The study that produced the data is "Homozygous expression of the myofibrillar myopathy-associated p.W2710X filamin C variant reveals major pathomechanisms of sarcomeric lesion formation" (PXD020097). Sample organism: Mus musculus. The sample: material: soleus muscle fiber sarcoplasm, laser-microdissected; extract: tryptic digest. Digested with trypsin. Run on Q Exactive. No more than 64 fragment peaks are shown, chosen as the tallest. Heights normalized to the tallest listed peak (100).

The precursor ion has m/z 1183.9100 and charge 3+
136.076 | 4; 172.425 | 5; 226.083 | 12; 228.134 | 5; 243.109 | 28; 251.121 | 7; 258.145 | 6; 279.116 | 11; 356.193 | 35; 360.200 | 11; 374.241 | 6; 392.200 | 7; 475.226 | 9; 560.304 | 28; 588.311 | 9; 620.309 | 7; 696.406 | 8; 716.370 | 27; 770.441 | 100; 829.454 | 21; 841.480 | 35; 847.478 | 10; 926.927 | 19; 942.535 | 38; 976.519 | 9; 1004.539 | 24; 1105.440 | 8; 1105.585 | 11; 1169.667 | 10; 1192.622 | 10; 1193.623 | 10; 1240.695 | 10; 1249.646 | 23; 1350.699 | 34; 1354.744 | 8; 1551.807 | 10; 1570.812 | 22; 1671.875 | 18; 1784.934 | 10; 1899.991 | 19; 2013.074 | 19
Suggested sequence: MFILDKVEGDTC(cam)SLNEFSITGSTYAPIGEVQK
Confidence: 0.90
Formula: C156H245N37O53S2
Matched intensity: 52%
Cleavages seen: 15 of 31
Taxon: Mus musculus
Ions assigned: 136.076 immonium Y; 228.134 internal LN; 251.121 a2; 258.145 y2-NH3; 279.116 b2; 374.241 y3; 392.200 b3; 560.304 y5; 620.309 b5; 770.441 y7; 841.480 y8; 847.478 b7; 926.927 b16++; 976.519 b8; 1004.539 y9; 1105.585 y10; 1192.622 y11; 1193.623 y11 13C; 1249.646 y12; 1350.699 y13
Apparently also in the isolation window: NQILNLTTDNANILLQIDNAR, 2+, precursor 1184.13. Ions: 243.109 b2; 356.193 b3; 360.200 y3; 475.226 y4; 588.311 y5; 696.406 b6; 716.370 y6; 829.454 y7; 942.535 y8; 1169.667 y10; 1240.695 y11; 1354.744 y12; 1570.812 y14; 1671.875 y15